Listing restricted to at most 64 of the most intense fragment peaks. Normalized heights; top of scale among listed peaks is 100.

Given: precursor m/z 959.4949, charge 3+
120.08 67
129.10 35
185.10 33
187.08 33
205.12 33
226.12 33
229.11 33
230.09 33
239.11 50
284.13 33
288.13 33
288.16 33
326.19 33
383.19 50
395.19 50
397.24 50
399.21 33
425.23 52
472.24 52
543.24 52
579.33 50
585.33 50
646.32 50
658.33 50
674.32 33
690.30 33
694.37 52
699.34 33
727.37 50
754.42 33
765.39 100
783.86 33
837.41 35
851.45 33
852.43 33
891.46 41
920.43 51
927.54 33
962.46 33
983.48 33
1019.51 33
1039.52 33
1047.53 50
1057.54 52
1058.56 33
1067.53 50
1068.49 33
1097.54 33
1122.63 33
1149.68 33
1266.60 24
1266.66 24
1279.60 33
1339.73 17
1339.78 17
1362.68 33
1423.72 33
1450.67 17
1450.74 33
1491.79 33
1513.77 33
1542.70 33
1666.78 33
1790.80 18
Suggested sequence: GLHTAVDASQSPDLVFASILAAFSATTSV - 0.90
Chemical formula: C128H202N32O43 | Monoisotopic mass: 2875.4604 Da | Mass error: +0.9 ppm | Explained intensity: 22% | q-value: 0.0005
Annotated peaks:
imm F	120.08
y2+	205.12
y3-H2O+	288.16
b6+	579.33
b7+	694.37
b8+	765.39
b9+	852.43
b10-H2O+	962.46
b21++	1047.53
b11+	1067.53
b13+	1279.60

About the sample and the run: Sample: Cyprinus carpio. Recorded for this sample: material: skin mucus; treatment: Ichthyophthirius multifiliis exposure by cohabitation; time: 9 days post-exposure; group: exposed 9 days. Proteolysis: trypsin. The measurements were made on TripleTOF 5600.